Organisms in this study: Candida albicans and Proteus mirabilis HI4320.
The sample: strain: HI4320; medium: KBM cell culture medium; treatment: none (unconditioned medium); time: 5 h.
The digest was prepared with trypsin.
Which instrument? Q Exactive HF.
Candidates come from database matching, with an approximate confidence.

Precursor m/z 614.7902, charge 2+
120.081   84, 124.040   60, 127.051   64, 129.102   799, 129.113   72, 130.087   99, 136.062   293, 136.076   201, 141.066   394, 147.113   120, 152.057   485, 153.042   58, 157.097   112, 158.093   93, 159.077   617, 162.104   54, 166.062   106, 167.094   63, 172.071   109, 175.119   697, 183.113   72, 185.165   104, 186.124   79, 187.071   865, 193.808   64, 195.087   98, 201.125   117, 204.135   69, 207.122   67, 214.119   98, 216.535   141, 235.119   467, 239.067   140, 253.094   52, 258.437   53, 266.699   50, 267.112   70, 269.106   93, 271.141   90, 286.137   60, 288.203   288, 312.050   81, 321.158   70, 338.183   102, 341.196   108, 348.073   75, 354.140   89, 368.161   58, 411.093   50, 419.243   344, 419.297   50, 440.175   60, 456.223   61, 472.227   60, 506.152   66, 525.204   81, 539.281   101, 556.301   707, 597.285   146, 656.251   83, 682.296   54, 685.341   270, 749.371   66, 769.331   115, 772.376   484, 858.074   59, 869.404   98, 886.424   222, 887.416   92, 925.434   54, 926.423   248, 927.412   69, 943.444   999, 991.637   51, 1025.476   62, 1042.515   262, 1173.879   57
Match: GEVGNSEHMLR
ID confidence: very high
Runners-up: none close
Modified residues: none
Chemical formula: C49H81N17O18S
Theoretical neutral mass: 1227.5666 Da
Bonds covered: 9 of 10
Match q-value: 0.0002
Precursor neutral mass: 1227.566 Da
Termini: one end was not made by the enzyme
Residues whose order the peaks leave open: G1-E2
Assigned peaks: y8 943.444, b2 187.071, VG-CO internal 129.102, y4 556.301, y1 175.119, a2 159.077, y6 772.376, y3 419.243, y2 288.203, y5 685.341, y9 1042.515, y8-NH3 926.423, y7 886.424, VG internal 157.097, GN internal 172.071, y4-NH3 539.281, y7-NH3 869.404, y1-NH3 158.093, HM internal 269.106, VGN internal 271.141, SEH internal 354.140, b7-NH3 656.251, imm R 129.113, y9-NH3 1025.476, y8++ 472.227, b5-NH3 440.175, b3 286.137, y8-H2O 925.434